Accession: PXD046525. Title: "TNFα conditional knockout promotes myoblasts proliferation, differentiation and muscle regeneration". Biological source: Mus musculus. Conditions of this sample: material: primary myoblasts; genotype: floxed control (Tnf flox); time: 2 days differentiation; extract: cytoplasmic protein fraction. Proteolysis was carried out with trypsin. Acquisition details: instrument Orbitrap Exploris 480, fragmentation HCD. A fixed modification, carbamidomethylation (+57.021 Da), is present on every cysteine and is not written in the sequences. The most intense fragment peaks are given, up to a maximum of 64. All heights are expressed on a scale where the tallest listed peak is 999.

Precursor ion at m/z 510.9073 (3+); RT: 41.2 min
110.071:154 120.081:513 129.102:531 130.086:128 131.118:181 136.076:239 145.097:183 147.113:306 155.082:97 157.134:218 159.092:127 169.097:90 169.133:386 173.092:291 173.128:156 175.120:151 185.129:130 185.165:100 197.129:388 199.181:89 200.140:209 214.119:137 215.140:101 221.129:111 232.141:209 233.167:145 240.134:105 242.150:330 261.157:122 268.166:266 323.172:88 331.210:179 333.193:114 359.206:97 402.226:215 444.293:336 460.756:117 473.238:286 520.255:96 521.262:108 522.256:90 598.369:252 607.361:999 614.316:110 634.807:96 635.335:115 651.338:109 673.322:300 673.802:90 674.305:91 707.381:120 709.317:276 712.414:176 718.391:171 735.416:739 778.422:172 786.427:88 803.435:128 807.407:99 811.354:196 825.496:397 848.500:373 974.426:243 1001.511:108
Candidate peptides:
1. IADEKYN[+0.9840]DTFWK	0.75
Precursor neutral mass: 1529.700 Da
Annotation:
* 129.102 = y1-H2O+
* 120.081 = immonium F
* 147.113 = y1+
* 709.317 = y11++
* 974.426 = y7+
* 136.076 = immonium Y
* 157.134 = a2+
* 185.129 = b2+
* 130.086 = y1-NH3+
* 159.092 = immonium W
* 333.193 = y2+
* 674.305 = y10++ isotope
* 673.802 = y10++